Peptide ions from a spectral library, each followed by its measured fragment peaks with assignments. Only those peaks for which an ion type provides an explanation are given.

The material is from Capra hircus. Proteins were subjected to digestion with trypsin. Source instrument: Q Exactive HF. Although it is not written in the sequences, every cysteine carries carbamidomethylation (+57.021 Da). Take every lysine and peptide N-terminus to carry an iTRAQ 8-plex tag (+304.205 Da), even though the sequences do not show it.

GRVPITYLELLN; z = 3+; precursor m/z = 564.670
133.0609,999 "y1"
546.3270,962 "b7^2+"
464.7964,598 "b6^2+"
602.8690,540 "b8^2+"
136.0757,536 "imm(Y)"
667.3936,374 "b9^2+"
1091.6487,289 "b7"
1063.6517,230 "a7"
455.7910,226 "b6-H2O^2+"
537.3229,218 "b7-H2O^2+"
928.5823,173 "b6"
910.5763,173 "b6-H2O"
102.0552,171 "imm(E)"
414.2741,152 "b5^2+"
1333.7712,143 "b9"
600.3771,112 "b3-NH3"
246.1447,93 "y2"
243.1341,83 "internal-LE"
Confidence: very high, 99%

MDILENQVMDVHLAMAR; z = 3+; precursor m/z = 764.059
551.2763,999 "b2"
664.3600,807 "b3"
110.0713,539 "imm(H)"
1043.5139,530 "y9"
777.4397,465 "b4"
797.4439,361 "y7"
698.3777,309 "y6"
448.2339,302 "y4"
561.3182,254 "y5"
175.1192,236 "y1"
436.2501,231 "b1"
906.4933,226 "b5"
912.4688,210 "y8"
104.0530,145 "imm(M)"
1142.5845,128 "y10"
102.0552,122 "imm(E)"
1020.5312,121 "b6"
305.2097,116 "intact tag"
243.1065,98 "internal-NQ"
101.0711,91 "imm(Q)"
246.1537,85 "y2"
421.2570,80 "internal-VHLA"
349.6891,79 "y6^2+"
Confidence: very high, 99%

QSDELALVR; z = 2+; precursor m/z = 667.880
175.1190,999 "y1"
700.4360,739 "y6"
902.4952,539 "y8"
764.3694,457 "b4"
948.4890,409 "b6"
571.3929,384 "y5"
433.2678,344 "b1"
877.4525,268 "b5"
458.3095,258 "y4"
635.3271,230 "b3"
815.4619,196 "y7"
257.1609,162 "y2-NH3"
158.0928,146 "y1-NH3"
274.1880,145 "y2"
387.2711,112 "y3"
682.4260,105 "y6-H2O"
332.1092,97 "internal-SDE"
370.2462,92 "y3-NH3"
1061.5723,90 "b7"
112.0867,86 "imm(R-NH3)"
185.1287,80 "internal-LA"
Confidence: very high, 99%